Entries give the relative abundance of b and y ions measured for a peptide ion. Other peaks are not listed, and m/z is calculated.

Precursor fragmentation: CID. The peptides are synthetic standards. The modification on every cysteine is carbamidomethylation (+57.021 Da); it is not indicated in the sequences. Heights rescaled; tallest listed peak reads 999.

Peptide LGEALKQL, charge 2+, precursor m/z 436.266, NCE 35
132.1019 215 y1
171.1128 392 b2
251.1734 39 y4(2+)
260.1605 255 y2
286.6920 20 y5(2+)
300.1554 392 b3
306.6894 39 b6(2+)
351.2133 137 y6(2+)
370.7187 999 b7(2+)
371.1925 940 b4
379.7240 215 y7(2+)
388.2554 881 y3
484.2766 646 b5
501.3395 725 y4
572.3766 783 y5
612.3715 470 b6
701.4192 450 y6
740.4301 999 b7
758.4407 568 y7

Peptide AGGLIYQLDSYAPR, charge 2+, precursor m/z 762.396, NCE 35
272.1717 260 y2
299.1714 130 b4
343.2088 320 y3
412.2554 210 b5
506.2722 120 y4
575.3188 160 b6
593.3042 240 y5
613.3142 30 y10(2+)
669.8563 20 y11(2+)
698.3670 10 y12(2+)
703.3774 150 b7
708.3311 410 y6
816.4614 210 b8
821.4152 360 y7
931.4883 180 b9
949.4738 390 y8
1018.5204 70 b10
1112.5371 999 y9
1181.5837 260 b11
1225.6212 230 y10
1252.6208 360 b12
1349.6736 10 b13

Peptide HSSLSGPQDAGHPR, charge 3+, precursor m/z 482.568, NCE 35
175.1190 100 y1
205.1190 90 y3(2+)
213.1108 30 b4(2+)
225.0982 200 b2
233.6297 80 y4(2+)
269.1483 310 y5(2+)
272.1717 749 y2
312.1302 30 b3
326.6617 120 y6(2+)
333.6639 180 b7(2+)
390.6910 20 y7(2+)
397.6932 200 b8(2+)
409.2306 220 y3
425.2143 150 b4
439.2174 659 y8(2+)
455.2067 240 b9(2+)
466.2521 999 y4
467.7281 440 y9(2+)
490.7253 40 b10(2+)
511.2441 200 y10(2+)
512.2463 250 b5
519.2360 60 b11(2+)
537.2892 529 y5
567.7861 60 y11(2+)
569.2678 619 b6
587.7654 549 b12(2+)
611.3022 330 y12(2+)
636.2918 50 b13(2+)
652.3162 899 y6
654.8182 729 y13(2+)
666.3206 50 b7
780.3748 110 y7
794.3792 90 b8
877.4275 40 y8
909.4061 130 b9
934.4490 30 y9
980.4432 30 b10
1021.4810 20 y10
1037.4647 90 b11

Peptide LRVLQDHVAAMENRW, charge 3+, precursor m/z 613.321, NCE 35
270.1924 10 b2
431.7483 799 b7(2+)
475.2412 150 y3
481.2825 769 b8(2+)
482.3449 100 b4
488.7371 20 y8(2+)
516.8011 619 b9(2+)
552.3196 509 b10(2+)
557.2665 110 y9(2+)
604.2838 80 y4
617.8399 20 b11(2+)
682.3612 150 b12(2+)
725.4304 320 b6
735.3243 260 y5
739.3826 20 b13(2+)
784.8856 40 y13(2+)
806.3614 430 y6
817.4332 40 b14(2+)
862.4894 210 b7
877.3985 999 y7
976.4669 150 y8